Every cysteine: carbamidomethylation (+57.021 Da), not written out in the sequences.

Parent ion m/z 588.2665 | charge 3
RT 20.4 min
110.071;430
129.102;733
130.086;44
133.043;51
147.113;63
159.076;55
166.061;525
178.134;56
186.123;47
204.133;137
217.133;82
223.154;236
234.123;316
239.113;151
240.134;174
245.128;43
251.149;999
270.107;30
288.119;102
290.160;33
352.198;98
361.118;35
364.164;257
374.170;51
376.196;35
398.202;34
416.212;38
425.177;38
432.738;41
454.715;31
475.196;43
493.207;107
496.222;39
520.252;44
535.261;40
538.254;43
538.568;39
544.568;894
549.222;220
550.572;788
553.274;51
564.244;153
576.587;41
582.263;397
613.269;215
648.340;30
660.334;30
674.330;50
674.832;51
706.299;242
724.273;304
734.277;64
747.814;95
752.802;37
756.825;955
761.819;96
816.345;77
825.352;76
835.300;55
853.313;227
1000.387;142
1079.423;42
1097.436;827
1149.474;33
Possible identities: {"IHTGEKPFECAECGK": 0.99}
Modifications: only the fixed ones; Formula: C74H115N21O25S2; Theoretical neutral mass: 1761.7814 Da; Precursor mass error: -2.1 ppm; Cleavages seen: 13 of 14
Ion assignments: b2 251.149, y13 2+ 756.825, y9 1097.436, y14 3+ 550.572, y1-H2O 129.102, immonium H 110.071, precursor-H2O 3+ 582.263, y6 724.273, y3 364.164, y12 2+ 706.299, a2 223.154, y7 853.313, y9 2+ 549.222, y10 2+ 613.269, y5 564.244, internal HT 239.113, y8 1000.387, y2 204.133, y4 493.207, internal TGE 288.119, b3 352.198, y13-H2O 2+ 747.814, internal PF-CO 217.133, y14-H2O 2+ 816.345, y14 2+ 825.352, internal PFECAE 734.277, y1 147.113, internal TG 159.076, y7-H2O 835.300, immonium C(cam) 133.043, internal PFE 374.170, y2-H2O 186.123, b5-H2O 520.252, y1-NH3 130.086, y4-H2O 475.196, internal PF 245.128, y9-H2O 1079.423, internal TGEK 416.212, internal HTGE 425.177, internal ECA 361.118, b6-H2O 648.340, internal TGE-H2O 270.107

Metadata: Fragmentation = HCD. Material: synthetic peptides.